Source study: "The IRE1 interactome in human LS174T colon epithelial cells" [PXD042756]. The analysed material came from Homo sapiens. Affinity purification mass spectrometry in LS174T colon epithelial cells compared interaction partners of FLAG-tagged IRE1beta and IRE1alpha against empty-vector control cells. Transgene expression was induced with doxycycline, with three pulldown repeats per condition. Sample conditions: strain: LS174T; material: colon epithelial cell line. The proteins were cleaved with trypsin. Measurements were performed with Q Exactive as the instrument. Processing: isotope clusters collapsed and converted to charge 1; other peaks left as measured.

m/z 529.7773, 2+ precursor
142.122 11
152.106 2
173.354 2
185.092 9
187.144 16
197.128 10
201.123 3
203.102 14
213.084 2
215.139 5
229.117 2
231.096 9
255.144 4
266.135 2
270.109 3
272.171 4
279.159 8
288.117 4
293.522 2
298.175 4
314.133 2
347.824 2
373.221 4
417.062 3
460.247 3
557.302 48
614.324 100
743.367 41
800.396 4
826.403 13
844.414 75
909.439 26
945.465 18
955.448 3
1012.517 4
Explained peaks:
| m/z | ion |
|---|---|
| 272.17 | y2 +PR |
| 373.22 | y3 +T |
| 460.25 | y4 +S |
| 557.30 | y5 +P |
| 614.32 | y6 +G |
| 743.37 | y7 +E |
| 844.41 | y8 +T |
| 945.47 | y9 +T |
| 215.14 | b2 +LT |
| 255.14 | y2-NH3 |
| 826.40 | y8-H2O |
| 197.13 | b2-H2O |
| 298.18 | b3-H2O |
| 187.14 | a2 |
| 185.09 | int PS |
| 203.10 | int TT |
| 213.08 | int TE-H2O |
| 231.10 | int TE |
| 270.11 | int TEG-H2O |
| 288.12 | int TEG |
Interpretation: LTTEGPSTPR [99%]
Calculated mass: 1057.5404 Da
Precursor mass error: -0.3 ppm
Explained intensity: 83%
Source protein: Serine/threonine-protein kinase/endoribonuclease IRE2 (ERN2, Q76MJ5)
Location: 147-156
Taxon: Homo sapiens
Measured neutral mass: 1057.540 Da
Cleavage: one end was not made by the enzyme
Order not fixed by the main ion series: P9-R10